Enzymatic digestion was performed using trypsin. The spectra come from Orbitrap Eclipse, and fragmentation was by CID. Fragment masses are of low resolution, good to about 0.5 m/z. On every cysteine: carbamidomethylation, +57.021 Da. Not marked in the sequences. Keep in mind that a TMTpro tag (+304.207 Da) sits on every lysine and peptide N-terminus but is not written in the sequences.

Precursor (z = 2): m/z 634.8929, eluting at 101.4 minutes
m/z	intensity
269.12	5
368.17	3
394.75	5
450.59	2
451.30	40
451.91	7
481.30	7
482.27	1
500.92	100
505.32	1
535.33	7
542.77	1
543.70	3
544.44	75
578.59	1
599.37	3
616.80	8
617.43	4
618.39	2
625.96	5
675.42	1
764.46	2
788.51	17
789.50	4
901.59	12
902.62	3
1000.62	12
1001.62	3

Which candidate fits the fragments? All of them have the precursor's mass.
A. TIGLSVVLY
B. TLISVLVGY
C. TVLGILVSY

(C)
Totals of matched b and y ions: 0 for A, 1 for B and 10 for C.

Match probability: 0.99
Peak assignments:
m/z 788.51: b5
m/z 901.59: b6
m/z 1000.62: b7
m/z 481.30: y4
m/z 625.96: parent-18^2
m/z 269.12: y2
m/z 789.50: b5 isotope
m/z 368.17: y3
m/z 1001.62: b7 isotope
m/z 902.62: b6 isotope
m/z 764.46: y7
m/z 505.32: b2
m/z 675.42: b4
m/z 482.27: y4 isotope